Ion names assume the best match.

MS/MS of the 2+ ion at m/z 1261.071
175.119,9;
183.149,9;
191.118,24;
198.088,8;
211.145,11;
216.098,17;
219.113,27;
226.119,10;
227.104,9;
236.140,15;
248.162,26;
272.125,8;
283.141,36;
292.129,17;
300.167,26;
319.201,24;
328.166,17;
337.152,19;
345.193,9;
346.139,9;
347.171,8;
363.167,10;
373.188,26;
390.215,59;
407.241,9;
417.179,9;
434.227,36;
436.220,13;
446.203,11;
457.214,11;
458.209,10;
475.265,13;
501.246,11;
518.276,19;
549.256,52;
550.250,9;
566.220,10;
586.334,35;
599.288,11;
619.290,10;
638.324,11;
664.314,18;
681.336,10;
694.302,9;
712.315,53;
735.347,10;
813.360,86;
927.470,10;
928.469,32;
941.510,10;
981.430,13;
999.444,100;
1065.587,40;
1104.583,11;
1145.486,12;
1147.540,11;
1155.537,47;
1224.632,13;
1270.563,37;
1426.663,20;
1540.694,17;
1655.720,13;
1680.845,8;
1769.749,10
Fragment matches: 191.118 a2, 219.113 b2, 248.162 y2, 272.125 internal-GVD, 292.129 internal-QY, 300.167 internal-K[Carbamyl]Q, 319.201 y3, 363.167 internal-QYA, 373.188 b3-NH3, 390.215 b3, 434.227 y4, 458.209 internal-DGVW, 501.246 b4-NH3, 518.276 b4, 549.256 y5, 664.314 b5-NH3, 681.336 b5, 694.302 y6-H2O, 712.315 y6, 735.347 b6-NH3, 813.360 y7, 999.444 y8, 1155.537 y10, 1270.563 y11, 1426.663 y13, 1540.694 y14, 1655.720 y15, 1769.749 y16
Candidates:
1. AFK[Carbamyl]QYANDNGVDGVWTYDDATK (confidence 90%)
Molecular formula: C111H157N29O39
Calculated mass: 2520.1193 Da
Matched intensity: 62%
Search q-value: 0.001
Protein match: Immunoglobulin G-binding protein G (spg, P06654)
Location: 325-346
Organism: Streptococcus sp.
Measured neutral mass: 2520.127 Da

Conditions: Digested with trypsin. MS instrument: Q Exactive HF | fragmentation: HCD.